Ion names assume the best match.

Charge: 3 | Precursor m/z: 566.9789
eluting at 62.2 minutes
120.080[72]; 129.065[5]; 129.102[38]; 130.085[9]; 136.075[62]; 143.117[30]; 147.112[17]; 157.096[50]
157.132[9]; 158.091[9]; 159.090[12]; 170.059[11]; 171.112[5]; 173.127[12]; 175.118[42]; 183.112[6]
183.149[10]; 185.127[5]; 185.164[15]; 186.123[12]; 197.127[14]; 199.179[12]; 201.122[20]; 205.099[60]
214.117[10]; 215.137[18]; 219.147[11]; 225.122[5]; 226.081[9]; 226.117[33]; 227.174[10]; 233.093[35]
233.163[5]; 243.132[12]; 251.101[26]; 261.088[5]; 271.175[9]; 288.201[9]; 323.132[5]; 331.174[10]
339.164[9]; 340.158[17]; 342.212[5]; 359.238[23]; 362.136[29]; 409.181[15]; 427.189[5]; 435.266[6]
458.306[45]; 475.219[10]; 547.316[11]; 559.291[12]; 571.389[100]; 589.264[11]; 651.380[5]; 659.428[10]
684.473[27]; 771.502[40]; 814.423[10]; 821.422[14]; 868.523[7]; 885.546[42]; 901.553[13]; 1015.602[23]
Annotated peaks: 175.118 = y1 +R, 288.201 = y2 +L, 359.238 = y3 +A, 458.306 = y4 +V, 571.389 = y5 +I, 684.473 = y6 +I, 771.502 = y7 +S, 885.546 = y8 +N, 233.093 = b2 +TM, 362.136 = b3 +E, 475.219 = b4 +I, 589.264 = b5 +N, 158.091 = y1-NH3, 271.175 = y2-NH3, 342.212 = y3-NH3, 868.523 = y8-NH3, 547.316 = y10-NH3 2+, 205.099 = a2, 143.117 = VA-CO internal, 157.132 = AL-CO internal, 171.112 = VA internal, 173.127 = SI-CO internal, 183.112 = SI-H2O internal, 185.127 = AL internal, 199.179 = II-CO internal, 201.122 = SI internal, 215.137 = EI-CO internal, 225.122 = EI-H2O internal, 226.117 = PQ internal, 227.174 = II internal, 243.132 = EI internal, 261.088 = ME internal, 340.158 = NPQ internal, 427.189 = PQNS internal
Suggested sequence: TMEINPQNSIIVALR
ID confidence: 99%
Calculated mass: 1697.9134 Da
Mass error: +0.8 ppm
Explained intensity: 58%
Bond coverage: 12 of 14
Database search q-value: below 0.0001
Precursor neutral mass: 1697.915 Da

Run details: The specimen is from Phaeodactylum tricornutum. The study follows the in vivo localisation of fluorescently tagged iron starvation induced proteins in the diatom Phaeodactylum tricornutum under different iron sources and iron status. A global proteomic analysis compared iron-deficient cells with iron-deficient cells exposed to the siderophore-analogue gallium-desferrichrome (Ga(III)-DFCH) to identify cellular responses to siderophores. Recorded for this sample: material: cells. Proteolysis was carried out with trypsin. MS/MS acquired on Q Exactive Plus.